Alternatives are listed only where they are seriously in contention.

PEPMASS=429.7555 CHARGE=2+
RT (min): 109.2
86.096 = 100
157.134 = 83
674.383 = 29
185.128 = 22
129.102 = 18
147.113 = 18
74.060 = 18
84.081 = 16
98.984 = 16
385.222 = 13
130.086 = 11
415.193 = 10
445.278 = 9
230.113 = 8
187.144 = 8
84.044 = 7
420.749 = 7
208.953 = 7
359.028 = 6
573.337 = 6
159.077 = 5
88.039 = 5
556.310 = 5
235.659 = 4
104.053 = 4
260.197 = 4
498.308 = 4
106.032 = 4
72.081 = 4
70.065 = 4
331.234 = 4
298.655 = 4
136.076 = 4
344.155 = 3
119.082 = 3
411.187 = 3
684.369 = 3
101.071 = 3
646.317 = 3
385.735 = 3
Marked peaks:
* 86.096 = immonium L/I
* 129.102 = y1-H2O
* 147.113 = y1
* 74.060 = a1
* 84.081 = immonium K-NH3
* 130.086 = y1-NH3
* 445.278 = y4
* 84.044 = immonium Q-NH3
* 420.749 = precursor-H2O(2+)
* 573.337 = y5
* 556.310 = y5-NH3
* 260.197 = y2
* 331.234 = y3
* 101.071 = immonium Q
Best candidate: TAIQNAIK (prob. 95%)
Formula: C37H67N11O12; Explained intensity: 46%; Backbone bonds with an ion: 5 of 7; Protein match: Chorismate synthase (aroC, P56122); Organism: Helicobacter pylori; Stretches of unproven order: T1-I3

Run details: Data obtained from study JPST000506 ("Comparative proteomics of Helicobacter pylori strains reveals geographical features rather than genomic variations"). Sample conditions: organism: Helicobacter pylori. Protein cleavage by trypsin.